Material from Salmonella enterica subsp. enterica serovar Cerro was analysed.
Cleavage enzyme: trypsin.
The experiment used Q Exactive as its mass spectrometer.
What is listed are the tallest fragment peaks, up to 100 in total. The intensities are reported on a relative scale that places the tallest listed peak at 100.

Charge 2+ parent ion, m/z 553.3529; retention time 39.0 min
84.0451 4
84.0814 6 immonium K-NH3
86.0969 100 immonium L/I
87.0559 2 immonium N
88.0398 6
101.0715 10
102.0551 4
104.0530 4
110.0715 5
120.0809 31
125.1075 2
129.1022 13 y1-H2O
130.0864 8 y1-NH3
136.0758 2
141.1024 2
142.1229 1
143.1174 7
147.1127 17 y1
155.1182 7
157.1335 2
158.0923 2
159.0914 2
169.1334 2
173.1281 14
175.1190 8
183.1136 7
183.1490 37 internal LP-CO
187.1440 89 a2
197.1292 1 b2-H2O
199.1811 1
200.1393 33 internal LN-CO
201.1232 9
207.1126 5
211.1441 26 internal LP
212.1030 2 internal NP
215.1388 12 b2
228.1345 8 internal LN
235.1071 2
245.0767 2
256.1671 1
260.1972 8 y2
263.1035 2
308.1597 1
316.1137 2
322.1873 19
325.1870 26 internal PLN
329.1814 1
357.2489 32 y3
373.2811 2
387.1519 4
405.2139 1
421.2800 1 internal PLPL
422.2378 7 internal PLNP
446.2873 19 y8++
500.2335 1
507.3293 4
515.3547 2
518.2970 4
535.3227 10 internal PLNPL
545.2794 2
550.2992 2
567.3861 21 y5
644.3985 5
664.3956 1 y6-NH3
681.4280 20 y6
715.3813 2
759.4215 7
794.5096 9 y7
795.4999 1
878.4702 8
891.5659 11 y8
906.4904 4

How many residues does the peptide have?
It has 10 residues.

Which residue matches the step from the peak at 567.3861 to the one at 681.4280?
The gap comes to 114.0419. The residue that fits is asparagine (N), residue mass 114.0429.

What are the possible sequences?
TLPLNPLPLK
Assignment confidence: almost certain

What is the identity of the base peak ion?
That's immonium L/I at m/z 86.0969, in other words the immonium ion of leucine or isoleucine.

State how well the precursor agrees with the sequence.
From the calculated m/z, 553.3526, an error of +0.5 ppm follows.

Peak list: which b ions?
b2.